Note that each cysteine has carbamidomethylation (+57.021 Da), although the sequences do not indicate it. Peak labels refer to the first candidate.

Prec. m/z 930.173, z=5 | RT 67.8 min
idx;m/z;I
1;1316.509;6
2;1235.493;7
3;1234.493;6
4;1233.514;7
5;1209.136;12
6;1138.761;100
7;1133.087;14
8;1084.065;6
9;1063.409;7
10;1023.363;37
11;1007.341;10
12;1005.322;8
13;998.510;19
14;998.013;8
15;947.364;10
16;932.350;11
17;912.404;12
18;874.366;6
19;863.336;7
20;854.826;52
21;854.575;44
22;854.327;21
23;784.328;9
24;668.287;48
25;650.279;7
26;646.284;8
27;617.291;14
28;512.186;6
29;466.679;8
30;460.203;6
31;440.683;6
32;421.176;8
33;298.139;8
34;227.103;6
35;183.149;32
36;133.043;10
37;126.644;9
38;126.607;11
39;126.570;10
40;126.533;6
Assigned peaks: {"y6": 784.33, "y14(2+)": 874.37, "y19(2+)": 1235.49, "y25(3+)": 1063.41, "b5": 460.20, "b6": 646.28, "b8": 863.34, "b9": 1023.36, "b11": 1233.51, "PEA internal": 298.14, "immonium C(cam)": 133.04}
Possible sequences:
1) LSSGDWGCCPIPEAVCCLDHQHCCPQGFKCMDEGYCQK | 0.60
2) something unlisted | 0.40

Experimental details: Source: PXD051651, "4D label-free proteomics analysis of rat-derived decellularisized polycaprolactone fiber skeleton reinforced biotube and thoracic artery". The sample analysed here came from Rattus norvegicus. Recorded for this sample: material: decellularized polycaprolactone fiber reinforced biotube. Proteins were proteolysed with trypsin. The peptide ions were fragmented by HCD; the mass spectrometer was Orbitrap Fusion.